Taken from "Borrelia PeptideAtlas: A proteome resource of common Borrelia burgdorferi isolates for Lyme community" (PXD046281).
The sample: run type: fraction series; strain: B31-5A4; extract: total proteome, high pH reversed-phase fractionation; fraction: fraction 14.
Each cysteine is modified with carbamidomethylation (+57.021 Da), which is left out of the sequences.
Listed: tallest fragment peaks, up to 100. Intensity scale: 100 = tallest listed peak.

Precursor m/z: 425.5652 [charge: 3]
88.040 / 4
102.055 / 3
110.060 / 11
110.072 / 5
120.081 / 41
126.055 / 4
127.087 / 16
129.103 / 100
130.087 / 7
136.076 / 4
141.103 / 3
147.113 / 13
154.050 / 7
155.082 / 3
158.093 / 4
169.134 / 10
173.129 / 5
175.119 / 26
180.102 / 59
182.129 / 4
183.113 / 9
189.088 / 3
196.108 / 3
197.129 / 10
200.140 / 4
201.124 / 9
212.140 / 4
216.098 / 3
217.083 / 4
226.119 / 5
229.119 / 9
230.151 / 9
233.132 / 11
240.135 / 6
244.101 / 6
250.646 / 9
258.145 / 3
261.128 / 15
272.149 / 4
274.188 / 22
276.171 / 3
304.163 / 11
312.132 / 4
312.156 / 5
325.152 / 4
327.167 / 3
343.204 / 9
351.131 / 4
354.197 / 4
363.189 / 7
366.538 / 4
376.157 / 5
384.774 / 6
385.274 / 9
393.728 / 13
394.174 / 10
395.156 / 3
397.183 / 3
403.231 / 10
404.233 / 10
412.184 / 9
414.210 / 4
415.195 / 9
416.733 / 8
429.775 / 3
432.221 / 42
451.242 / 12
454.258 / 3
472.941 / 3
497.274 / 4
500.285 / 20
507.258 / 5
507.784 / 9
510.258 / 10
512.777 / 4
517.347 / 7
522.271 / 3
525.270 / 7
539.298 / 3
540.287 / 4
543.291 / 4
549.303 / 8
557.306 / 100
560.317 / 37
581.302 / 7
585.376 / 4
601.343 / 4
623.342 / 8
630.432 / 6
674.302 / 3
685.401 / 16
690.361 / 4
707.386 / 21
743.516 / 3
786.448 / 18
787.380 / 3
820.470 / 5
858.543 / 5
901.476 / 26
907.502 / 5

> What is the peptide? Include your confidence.
1. LM(ox)IDTKGPEVR, 99%

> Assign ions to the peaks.
immonium D = 88.040, immonium E = 102.055, y(1)-17 = 158.093, y(1) = 175.119, b(2)-64 = 197.129, a(2) = 233.132, y(4)^2+ = 250.646, b(2) = 261.128, y(2) = 274.188, y(6)^2+ = 343.204, M(ox)ID internal = 376.157, y(7)^2+ = 393.728, y(3) = 403.231, parent-64^3+ = 404.233, y(8)^2+ = 451.242, y(4) = 500.285, y(9)^2+ = 507.784, y(5)-18 = 539.298, y(10)-64^2+ = 549.303, y(5) = 557.306, y(10)^2+ = 581.302, y(6) = 685.401, y(7) = 786.448, y(8) = 901.476

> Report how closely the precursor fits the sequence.
The mass error is +2.9 ppm, as the calculated m/z is 425.5640.

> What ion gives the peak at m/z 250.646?
Ion y(4)^2+ is the peak at m/z 250.646: the last 4 residues (PEVR), charge 2+.

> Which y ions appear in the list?
y1, y2, y3, y4, y5, y6, y7, y8, y9 and y10.